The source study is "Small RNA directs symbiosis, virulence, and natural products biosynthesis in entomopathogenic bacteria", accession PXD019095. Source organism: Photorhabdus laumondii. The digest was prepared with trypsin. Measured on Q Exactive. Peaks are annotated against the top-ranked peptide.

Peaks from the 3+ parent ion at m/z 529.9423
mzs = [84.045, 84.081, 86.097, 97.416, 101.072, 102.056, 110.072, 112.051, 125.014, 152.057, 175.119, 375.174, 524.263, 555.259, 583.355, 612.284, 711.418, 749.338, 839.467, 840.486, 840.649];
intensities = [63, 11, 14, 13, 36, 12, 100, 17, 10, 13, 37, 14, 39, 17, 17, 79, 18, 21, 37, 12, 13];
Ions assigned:
m/z 110.072: imm(H)
m/z 612.284: y6
m/z 84.045: imm(E-18)
m/z 524.263: parent-17^3+
m/z 175.119: y1
m/z 839.467: b7
m/z 101.072: imm(Q)
m/z 749.338: y7
m/z 711.418: b6
m/z 583.355: b5
m/z 555.259: y5
m/z 375.174: y7^2+
m/z 86.097: imm(L/I)
m/z 102.056: imm(E)
Interpretation: IRIEAQQHGGGHER, strong
Modifications: none; Elemental formula: C65H106N26O21; Monoisotopic mass: 1586.8026 Da; Share of listed intensity explained: 85%; Protein match: Cysteine desulfurase IscS (iscS, Q7N224); Position in protein: 224-237; Protein's organism: Photorhabdus laumondii; Observed mass: 1586.805 Da; Order not shown by the fragments: I1-A5, G10-E13